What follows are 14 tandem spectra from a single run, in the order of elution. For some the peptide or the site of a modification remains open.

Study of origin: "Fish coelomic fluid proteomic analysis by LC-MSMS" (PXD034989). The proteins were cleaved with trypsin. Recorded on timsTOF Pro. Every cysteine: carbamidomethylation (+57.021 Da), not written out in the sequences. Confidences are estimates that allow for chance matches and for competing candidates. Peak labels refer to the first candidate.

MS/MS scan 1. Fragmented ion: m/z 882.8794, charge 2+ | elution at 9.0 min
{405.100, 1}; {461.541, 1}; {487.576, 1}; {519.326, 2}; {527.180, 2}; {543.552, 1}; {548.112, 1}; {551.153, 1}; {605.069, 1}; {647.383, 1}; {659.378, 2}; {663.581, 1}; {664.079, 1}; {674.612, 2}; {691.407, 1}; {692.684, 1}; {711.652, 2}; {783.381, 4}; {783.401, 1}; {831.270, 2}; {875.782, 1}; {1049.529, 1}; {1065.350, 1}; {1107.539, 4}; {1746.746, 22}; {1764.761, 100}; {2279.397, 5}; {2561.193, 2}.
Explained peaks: y4 (519.326); y5 +Q (647.383); y9 (1049.529); b8 (831.270); b5-NH3 (527.180); precursor (1764.761)
Best hit: EGNDQDGDGTEQKPFK
Conf.: 0.90
Explained intensity: 65%
Precursor neutral mass: 1763.744 Da
Order not fixed by the main ion series: E1-G7, G9-E11, K13-K16

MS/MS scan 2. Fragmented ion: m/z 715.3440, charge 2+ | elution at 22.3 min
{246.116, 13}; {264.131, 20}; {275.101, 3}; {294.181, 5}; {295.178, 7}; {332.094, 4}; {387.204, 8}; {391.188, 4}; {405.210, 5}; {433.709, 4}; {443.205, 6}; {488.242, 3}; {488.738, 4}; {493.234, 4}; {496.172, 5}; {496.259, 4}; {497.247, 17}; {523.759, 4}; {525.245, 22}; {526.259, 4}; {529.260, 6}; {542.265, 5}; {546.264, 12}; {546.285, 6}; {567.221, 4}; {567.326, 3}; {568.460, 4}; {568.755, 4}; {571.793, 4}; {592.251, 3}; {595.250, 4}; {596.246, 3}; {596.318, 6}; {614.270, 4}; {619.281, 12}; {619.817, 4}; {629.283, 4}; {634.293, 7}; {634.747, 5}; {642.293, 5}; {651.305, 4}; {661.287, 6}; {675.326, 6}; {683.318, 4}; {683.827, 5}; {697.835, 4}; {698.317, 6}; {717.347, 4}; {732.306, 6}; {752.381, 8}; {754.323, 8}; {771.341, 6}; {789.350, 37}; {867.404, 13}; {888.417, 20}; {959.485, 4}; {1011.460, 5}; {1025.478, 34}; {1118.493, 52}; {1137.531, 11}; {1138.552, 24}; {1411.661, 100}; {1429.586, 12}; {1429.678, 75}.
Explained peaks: y2 +FK (294.181); y4 +HD (546.264); y5 +D (661.287); y6 +Q (789.350); y7 +V (888.417); y8 +H (1025.478); y9 +L (1138.552); y10++ +Y (651.305); b3 +QYL (405.210); b4 +H (542.265); b9++ (568.755); b10++ +F (642.293); y3-H2O (391.188); y6-H2O (771.341); b2-NH3 (275.101); b3-H2O (387.204); b4-NH3 (525.245); b6-NH3 (752.381); b7-NH3 (867.404); b7-H2O++ (433.709); b9-H2O (1118.493); a2 (264.131); precursor (1429.678); QDHD internal (496.172)
Best hit: QYLHVQDHDFK
Conf.: 0.99
Explained intensity: 54%
Precursor neutral mass: 1428.673 Da
Order not fixed by the main ion series: H8-D9

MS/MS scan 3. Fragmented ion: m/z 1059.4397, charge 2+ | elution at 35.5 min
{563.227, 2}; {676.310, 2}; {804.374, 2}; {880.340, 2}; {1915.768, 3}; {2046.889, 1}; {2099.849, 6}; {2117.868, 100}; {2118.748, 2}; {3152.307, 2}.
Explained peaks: y5 (563.227); y6 +L (676.310); y7 +Q (804.374); y15++ (880.340); y17 +GV (1915.768); precursor (2117.868)
Best hit: TTGVQCSCAEGYQLDEDGK
Conf.: 0.90
Explained intensity: 91%
Precursor neutral mass: 2116.865 Da
Order not fixed by the main ion series: G3-V4, Q5-Y12, D15-K19

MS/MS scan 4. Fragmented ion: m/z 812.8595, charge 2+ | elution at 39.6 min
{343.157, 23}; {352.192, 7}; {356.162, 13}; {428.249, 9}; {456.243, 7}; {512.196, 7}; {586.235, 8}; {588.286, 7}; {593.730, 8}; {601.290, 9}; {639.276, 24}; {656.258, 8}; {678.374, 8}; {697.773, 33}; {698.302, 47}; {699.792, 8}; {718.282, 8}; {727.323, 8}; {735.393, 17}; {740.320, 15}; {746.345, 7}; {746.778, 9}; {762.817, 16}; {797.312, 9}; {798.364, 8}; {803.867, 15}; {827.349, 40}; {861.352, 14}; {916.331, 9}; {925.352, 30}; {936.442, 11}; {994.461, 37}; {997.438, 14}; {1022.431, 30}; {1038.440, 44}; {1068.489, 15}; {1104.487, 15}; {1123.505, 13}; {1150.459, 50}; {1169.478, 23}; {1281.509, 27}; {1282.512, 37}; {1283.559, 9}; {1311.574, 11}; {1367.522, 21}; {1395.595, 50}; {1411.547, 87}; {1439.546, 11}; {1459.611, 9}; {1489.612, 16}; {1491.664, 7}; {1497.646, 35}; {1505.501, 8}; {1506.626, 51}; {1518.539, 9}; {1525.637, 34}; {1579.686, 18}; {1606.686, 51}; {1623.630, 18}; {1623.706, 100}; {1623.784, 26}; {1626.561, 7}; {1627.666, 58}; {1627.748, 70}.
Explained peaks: y8 (925.352); y9 +L (1038.440); y10 +M (1169.478); y13 +DQL (1525.637); b3 +VDQ (343.157); b4 +L (456.243); y8-CH4SO (861.352); b7-NH3 (798.364); a4 (428.249); precursor-H2O++ (803.867)
Best hit: VDQLMLDM(ox)DGTENK
Conf.: 0.90
Explained intensity: 14%
Precursor neutral mass: 1623.704 Da
Order not fixed by the main ion series: D2-Q3, D7-K14

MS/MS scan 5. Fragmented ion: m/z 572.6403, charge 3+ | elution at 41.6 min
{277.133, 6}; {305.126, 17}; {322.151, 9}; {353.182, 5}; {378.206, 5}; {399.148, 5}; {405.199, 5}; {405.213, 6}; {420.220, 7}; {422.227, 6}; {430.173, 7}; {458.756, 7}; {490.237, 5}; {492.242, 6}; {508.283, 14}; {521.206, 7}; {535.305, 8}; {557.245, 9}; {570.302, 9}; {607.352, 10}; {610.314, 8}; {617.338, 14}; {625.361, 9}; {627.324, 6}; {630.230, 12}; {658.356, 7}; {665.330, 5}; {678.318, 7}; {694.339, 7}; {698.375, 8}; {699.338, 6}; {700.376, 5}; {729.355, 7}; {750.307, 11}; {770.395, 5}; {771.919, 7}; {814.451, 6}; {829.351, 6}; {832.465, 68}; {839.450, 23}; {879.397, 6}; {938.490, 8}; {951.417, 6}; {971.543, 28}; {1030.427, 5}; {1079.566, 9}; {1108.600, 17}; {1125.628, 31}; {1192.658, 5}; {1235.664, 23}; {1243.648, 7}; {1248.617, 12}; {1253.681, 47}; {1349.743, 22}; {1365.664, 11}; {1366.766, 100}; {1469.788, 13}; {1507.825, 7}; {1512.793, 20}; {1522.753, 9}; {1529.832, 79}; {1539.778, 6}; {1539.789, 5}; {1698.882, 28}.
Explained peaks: y4 (508.283); y5 +V (607.352); y7 +PQ (832.465); y9 +HR (1125.628); y10 +Q (1253.681); y11 +L (1366.766); y12 +Y (1529.832); y8-NH3 (971.543); y9-NH3 (1108.600); y11-NH3 (1349.743); y12-NH3 (1512.793); b10-NH3 (1248.617); a2 (322.151); YLQ internal (405.213); QHR internal (422.227); LQHR internal (535.305); PQVGYI internal (658.356)
Best hit: WYLQHRPQVGYIR
Conf.: 0.99
Explained intensity: 55%
Precursor neutral mass: 1714.899 Da
Order not fixed by the main ion series: H5-R6, P7-Q8, G10-R13

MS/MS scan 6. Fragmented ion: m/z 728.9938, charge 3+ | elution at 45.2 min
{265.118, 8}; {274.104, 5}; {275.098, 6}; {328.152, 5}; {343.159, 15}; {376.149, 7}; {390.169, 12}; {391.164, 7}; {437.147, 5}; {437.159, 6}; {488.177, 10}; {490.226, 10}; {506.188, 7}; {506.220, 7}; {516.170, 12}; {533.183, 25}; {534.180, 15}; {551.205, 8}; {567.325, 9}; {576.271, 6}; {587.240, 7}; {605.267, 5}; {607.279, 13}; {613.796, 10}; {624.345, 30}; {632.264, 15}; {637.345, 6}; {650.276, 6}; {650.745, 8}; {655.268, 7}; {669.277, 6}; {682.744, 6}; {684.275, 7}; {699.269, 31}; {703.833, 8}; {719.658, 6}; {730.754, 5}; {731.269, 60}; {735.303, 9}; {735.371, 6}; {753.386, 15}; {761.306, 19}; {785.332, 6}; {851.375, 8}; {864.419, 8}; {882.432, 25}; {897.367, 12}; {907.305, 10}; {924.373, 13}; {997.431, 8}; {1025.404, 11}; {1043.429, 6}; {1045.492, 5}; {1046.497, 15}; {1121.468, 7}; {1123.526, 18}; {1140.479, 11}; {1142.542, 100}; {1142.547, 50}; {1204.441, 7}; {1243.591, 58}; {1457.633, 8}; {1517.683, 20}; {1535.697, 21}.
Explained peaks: y5 (567.325); y6 +G (624.345); y7 +E (753.386); y8 +E (882.432); y9 +Y (1045.492); y10 +P (1142.547); y11 +T (1243.591); y12++ +Y (703.833); y13 +E (1535.697); b3 +DGT (274.104); b5 +YN (551.205); b6 +V (650.276); b9 +EYT (1043.429); b10 +P (1140.479); y7-H2O (735.371); y8-H2O (864.419); y13-H2O (1517.683); b5-NH3 (534.180); b6-H2O (632.264); b7-H2O (761.306); b8-H2O (924.373); TY internal (265.118); NVE internal (343.159); YNVE internal (506.220)
Best hit: DGTYNVEYTPYEEGPHSVK
Conf.: 0.99
Explained intensity: 43%
Precursor neutral mass: 2183.960 Da
Order not fixed by the main ion series: D1-T3, Y4-N5, P15-K19

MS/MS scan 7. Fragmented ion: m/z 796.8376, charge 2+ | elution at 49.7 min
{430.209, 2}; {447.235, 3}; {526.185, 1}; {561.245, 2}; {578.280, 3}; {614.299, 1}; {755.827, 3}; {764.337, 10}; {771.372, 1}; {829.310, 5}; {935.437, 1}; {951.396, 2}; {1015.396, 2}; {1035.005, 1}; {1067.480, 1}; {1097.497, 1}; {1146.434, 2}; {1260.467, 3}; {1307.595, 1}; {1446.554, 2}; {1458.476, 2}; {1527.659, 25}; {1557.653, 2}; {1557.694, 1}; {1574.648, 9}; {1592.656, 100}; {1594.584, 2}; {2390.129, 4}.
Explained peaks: y3 +NWK (447.235); y4 +M (578.280); y8 (1067.480); b5 (526.185); b8 +GM(ox)V (829.310); b9 +W (1015.396); b10 +M (1146.434); b11 +N (1260.467); b12 +W (1446.554); y3-NH3 (430.209); y4-NH3 (561.245); b9-CH4SO (951.396); precursor (1592.656)
Best hit: HGTDDGM(ox)VWMNWK
Conf.: 0.90
Explained intensity: 66%
Precursor neutral mass: 1591.661 Da
Order not fixed by the main ion series: H1-D5, G6-V8

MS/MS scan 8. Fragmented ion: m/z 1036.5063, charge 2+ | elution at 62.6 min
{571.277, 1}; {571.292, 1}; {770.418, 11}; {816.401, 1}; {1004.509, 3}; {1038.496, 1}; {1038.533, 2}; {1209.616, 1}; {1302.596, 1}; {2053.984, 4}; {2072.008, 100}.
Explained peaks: y6 (770.418); b7 (571.277); b13 (1302.596); precursor-CH4SO++ (1004.509); precursor (2072.008)
Best hit: GLSQGGALDM(ox)ENIPLEFHK
Conf.: 0.60
Other contenders: something else (prob. 0.40)
Precursor neutral mass: 2070.998 Da

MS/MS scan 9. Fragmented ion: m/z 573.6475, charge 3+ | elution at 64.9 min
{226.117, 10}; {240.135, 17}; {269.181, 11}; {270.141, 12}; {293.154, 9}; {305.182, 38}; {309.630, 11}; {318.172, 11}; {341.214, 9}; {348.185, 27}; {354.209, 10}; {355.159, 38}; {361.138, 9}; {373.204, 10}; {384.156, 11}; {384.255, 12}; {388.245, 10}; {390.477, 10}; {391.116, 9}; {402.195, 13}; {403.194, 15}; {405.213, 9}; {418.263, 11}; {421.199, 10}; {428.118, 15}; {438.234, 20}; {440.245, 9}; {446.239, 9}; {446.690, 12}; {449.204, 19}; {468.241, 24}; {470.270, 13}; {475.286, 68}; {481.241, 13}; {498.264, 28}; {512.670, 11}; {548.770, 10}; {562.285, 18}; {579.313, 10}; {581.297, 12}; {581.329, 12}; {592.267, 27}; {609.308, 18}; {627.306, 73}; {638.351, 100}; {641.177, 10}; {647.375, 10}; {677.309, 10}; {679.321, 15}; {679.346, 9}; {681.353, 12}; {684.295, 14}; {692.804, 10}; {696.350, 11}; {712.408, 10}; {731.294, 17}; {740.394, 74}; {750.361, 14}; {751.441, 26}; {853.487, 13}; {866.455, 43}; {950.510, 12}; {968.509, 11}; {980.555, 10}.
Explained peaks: y3 +SAK (305.182); y4 +I (418.263); y5 +G (475.286); y6 +Y (638.351); y7 +L (751.441); y8 +D (866.455); b5 (498.264); b6 +E (627.306); b7 +L (740.394); b8 +L (853.487); b9 +D (968.509); b5-NH3 (481.241); b6-H2O (609.308); b9-H2O (950.510); a5 (470.270); PQ internal (226.117); PQE internal (355.159); DLYG internal (449.204); PQELL internal (581.329)
Best hit: SGKPQELLDLYGISAK
Conf.: 0.99
Explained intensity: 52%
Precursor neutral mass: 1717.921 Da
Order not fixed by the main ion series: S1-Q5, S14-K16

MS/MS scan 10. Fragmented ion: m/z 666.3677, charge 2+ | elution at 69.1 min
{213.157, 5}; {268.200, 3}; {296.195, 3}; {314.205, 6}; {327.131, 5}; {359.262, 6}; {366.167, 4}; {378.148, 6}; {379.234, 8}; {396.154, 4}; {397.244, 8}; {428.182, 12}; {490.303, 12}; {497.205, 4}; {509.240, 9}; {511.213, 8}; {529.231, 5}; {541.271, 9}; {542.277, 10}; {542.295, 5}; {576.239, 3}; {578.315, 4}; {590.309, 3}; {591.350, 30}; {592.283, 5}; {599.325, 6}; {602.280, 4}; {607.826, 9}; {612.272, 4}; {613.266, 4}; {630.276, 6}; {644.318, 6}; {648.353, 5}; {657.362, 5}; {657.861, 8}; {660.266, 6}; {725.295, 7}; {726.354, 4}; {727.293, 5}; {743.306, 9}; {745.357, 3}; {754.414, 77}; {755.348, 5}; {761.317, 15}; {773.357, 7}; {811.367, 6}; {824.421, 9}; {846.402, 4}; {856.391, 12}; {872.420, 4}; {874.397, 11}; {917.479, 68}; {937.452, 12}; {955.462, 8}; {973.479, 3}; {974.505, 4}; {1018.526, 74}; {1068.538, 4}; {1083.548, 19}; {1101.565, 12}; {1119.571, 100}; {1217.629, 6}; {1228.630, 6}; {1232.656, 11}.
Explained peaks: y3 +LVK (359.262); y4 +M (490.303); y5 +T (591.350); y6 +Y (754.414); y7 +Y (917.479); y8 +T (1018.526); y9 +T (1119.571); y10 +L (1232.656); b2 +VL (213.157); b3 +T (314.205); b5 +TY (578.315); y9-H2O (1101.565); y10-H2O++ (607.826); b3-H2O (296.195); b4-H2O (397.244); b7-H2O (824.421); b8-H2O (955.462); b9-H2O (1068.538); precursor-H2O++ (657.362); YY internal (327.131); TTY internal (366.167); YTM-H2O internal (378.148); YTM internal (396.154); TYY internal (428.182); YTML internal (509.240); TTYY internal (529.231); precursor-H2O++ iso1 (657.861)
Best hit: VLTTYYTMLVK
Conf.: 0.99
Explained intensity: 68%
Precursor neutral mass: 1330.721 Da
Order not fixed by the main ion series: L9-K11

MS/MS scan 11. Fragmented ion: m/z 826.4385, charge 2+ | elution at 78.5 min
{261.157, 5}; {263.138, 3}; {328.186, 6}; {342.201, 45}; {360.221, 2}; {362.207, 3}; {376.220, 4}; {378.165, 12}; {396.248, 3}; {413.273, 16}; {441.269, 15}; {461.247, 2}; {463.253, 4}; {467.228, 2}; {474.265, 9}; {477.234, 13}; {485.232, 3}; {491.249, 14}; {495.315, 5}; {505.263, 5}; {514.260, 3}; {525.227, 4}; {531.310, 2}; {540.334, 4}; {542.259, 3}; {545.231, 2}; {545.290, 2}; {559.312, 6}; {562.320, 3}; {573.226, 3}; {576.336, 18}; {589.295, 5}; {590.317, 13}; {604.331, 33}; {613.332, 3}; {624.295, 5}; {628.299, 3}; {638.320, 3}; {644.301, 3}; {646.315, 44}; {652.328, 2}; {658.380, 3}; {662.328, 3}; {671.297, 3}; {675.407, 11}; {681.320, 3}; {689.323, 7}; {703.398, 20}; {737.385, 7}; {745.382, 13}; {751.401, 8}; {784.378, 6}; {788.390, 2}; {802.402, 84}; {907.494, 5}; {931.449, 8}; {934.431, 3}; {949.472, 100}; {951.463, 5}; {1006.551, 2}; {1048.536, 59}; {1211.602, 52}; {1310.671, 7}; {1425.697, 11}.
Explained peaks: y2 +NK (261.157); y3 +V (360.221); y4 +N (474.265); y5 +D (589.295); y6 +G (646.315); y7 +V (745.382); y8 +G (802.402); y9 +F (949.472); y10 +V (1048.536); y11 +Y (1211.602); y12 +V (1310.671); y13 +D (1425.697); b3 +LLD (342.201); b4 +V (441.269); b5 +Y (604.331); b6 +V (703.398); b8 +FG (907.494); b9 +V (1006.551); y6-H2O (628.299); a4 (413.273); a5 (576.336); a6 (675.407); VY internal (263.138); LDV internal (328.186); VYV internal (362.207); DVY internal (378.165); YVFG internal (467.228); DVYV internal (477.234); LDVY internal (491.249)
Best hit: LLDVYVFGVGDNVNK
Conf.: 0.99
Explained intensity: 81%
Precursor neutral mass: 1650.862 Da
Order not fixed by the main ion series: N14-K15

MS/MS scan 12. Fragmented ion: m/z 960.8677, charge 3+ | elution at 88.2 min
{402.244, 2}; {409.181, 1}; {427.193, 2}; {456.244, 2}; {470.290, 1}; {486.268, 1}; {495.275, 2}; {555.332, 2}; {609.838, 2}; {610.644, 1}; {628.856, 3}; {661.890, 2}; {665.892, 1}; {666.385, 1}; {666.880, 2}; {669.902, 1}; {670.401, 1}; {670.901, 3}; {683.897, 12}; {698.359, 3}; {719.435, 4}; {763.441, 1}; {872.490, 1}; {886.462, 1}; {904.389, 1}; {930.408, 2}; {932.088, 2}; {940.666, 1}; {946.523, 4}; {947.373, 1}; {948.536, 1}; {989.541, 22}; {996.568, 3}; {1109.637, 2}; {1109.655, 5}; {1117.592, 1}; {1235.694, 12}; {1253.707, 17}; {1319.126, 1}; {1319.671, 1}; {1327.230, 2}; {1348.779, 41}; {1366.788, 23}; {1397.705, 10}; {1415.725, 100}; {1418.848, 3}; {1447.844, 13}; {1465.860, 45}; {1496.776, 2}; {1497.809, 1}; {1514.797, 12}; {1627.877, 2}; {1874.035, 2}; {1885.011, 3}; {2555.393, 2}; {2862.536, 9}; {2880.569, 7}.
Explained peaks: y3 +NIR (402.244); y6 +TFI (763.441); y8 +PE (989.541); y8++ (495.275); y9 +Q (1117.592); y12 +PNS (1415.725); y13 +V (1514.797); y14 +L (1627.877); y16++ +GS (886.462); y17 +L (1885.011); y24++ (1327.230); b4 (456.244); b9 (996.568); b10 +L (1109.655); b10++ (555.332); b12 +GS (1253.707); b13 +L (1366.788); b13++ (683.897); b14 +V (1465.860); b18++ (946.523); y8-H2O++ (486.268); y12-H2O (1397.705); y13-H2O (1496.776); b12-H2O (1235.694); b13-H2O (1348.779); b14-H2O (1447.844); b18-H2O (1874.035); precursor (2880.569); PNSQ internal (427.193)
Best hit: QVVEVDKVVLGSLVPNSQPETFINIR
Conf.: 0.90
Explained intensity: 86%
Precursor neutral mass: 2879.581 Da
Order not fixed by the main ion series: Q1-V2, V3-E4, V5-V9, G11-S12, P15-S17, P19-E20, T21-I23, N24-R26

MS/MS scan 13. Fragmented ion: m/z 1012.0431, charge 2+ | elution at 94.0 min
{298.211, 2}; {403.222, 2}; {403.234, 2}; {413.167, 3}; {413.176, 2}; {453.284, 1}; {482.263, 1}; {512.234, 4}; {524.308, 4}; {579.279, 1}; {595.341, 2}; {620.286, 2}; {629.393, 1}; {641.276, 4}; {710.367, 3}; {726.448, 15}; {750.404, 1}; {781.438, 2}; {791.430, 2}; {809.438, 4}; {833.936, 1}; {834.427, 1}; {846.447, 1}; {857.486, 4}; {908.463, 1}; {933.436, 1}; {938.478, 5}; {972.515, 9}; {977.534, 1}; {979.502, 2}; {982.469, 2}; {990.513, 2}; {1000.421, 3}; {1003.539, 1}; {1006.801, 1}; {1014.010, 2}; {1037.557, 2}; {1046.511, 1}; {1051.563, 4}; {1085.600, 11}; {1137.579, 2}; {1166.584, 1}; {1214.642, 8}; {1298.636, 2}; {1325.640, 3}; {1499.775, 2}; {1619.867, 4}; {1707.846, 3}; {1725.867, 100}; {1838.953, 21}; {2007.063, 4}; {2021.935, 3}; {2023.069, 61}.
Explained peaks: y3 +EVR (403.234); y5 +LI (629.393); y6 +P (726.448); y7 +M (857.486); y8 +D (972.515); y9 +L (1085.600); y10 +E (1214.642); y13 +ADV (1499.775); y15 +PE (1725.867); y16 +L (1838.953); b3 +AIL (298.211); b5 +PE (524.308); b6 +A (595.341); b7 +D (710.367); b8 +V (809.438); b9 +E (938.478); b10 +L (1051.563); b11 +D (1166.584); y15-H2O (1707.846); b8-H2O (791.430); a8 (781.438); precursor (2023.069); PEAD internal (413.167); PEADV internal (512.234); PEADVE internal (641.276)
Best hit: AILPEADVELDMPLIEVR
Conf.: 0.99
Explained intensity: 85%
Precursor neutral mass: 2022.072 Da
Order not fixed by the main ion series: A1-I2, P4-E5, E16-R18

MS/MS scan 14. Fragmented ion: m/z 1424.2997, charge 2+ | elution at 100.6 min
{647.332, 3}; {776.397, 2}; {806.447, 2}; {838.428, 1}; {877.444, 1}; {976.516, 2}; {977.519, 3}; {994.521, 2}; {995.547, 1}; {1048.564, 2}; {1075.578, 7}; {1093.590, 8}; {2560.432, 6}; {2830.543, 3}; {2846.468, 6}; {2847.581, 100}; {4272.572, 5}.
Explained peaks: y7 (838.428); y9 +PI (1048.564); y23 (2560.432); b6 (647.332); b9 +FTV (994.521); b10 +V (1093.590); b7-H2O (776.397); b8-H2O (877.444); b9-H2O (976.516); b10-H2O (1075.578); precursor (2847.581); b9-H2O iso1 (977.519)
Best hit: STVPVYFTVVPLVIGNIPIQVEAYTK
Conf.: 0.60
Other contenders: something else (prob. 0.40)
Precursor neutral mass: 2846.585 Da